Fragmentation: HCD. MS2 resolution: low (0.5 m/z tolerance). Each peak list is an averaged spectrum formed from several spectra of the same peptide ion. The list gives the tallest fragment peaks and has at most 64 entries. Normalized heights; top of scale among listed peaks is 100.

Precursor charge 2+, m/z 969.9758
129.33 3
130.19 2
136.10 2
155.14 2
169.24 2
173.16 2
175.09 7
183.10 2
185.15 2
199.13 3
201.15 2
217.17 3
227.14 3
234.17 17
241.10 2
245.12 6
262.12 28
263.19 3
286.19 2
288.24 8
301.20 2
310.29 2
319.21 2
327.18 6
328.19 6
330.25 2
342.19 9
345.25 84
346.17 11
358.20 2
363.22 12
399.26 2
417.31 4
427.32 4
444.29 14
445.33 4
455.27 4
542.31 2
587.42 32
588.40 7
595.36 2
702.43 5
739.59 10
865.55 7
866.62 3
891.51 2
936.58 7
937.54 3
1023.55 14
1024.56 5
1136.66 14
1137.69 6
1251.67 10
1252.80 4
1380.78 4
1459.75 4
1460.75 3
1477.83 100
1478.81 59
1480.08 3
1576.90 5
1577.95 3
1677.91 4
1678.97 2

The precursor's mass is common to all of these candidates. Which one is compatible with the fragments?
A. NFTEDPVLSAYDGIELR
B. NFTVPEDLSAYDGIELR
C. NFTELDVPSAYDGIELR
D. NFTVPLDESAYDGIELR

Answer: B
The b and y ion matches total 13 for A, 17 for B, 12 for C and 15 for D.

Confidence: confident, 99%
Peak labels: y13 at 1477.83, b3-18 at 345.25, y13+i at 1478.81, y5 at 587.42, b2 at 262.12, a2 at 234.17, y9 at 1023.55, b4-18 at 444.29, y10 at 1136.66, b3 at 363.22, y13^2 at 739.59, y11 at 1251.67, y2 at 288.24, y7 at 865.55, y1 at 175.09, y8 at 936.58, y5+i at 588.40, b2-17 at 245.12, y10+i at 1137.69, y6 at 702.43, y9+i at 1024.56, y14 at 1576.90, y13-18 at 1459.75, y12 at 1380.78, y3 at 417.31, y11+i at 1252.80, y15 at 1677.91, y8+i at 937.54, y14+i at 1577.95, y7+i at 866.62, Y immonium at 136.10, y15+i at 1678.97, y3-18 at 399.26, b5-17 at 542.31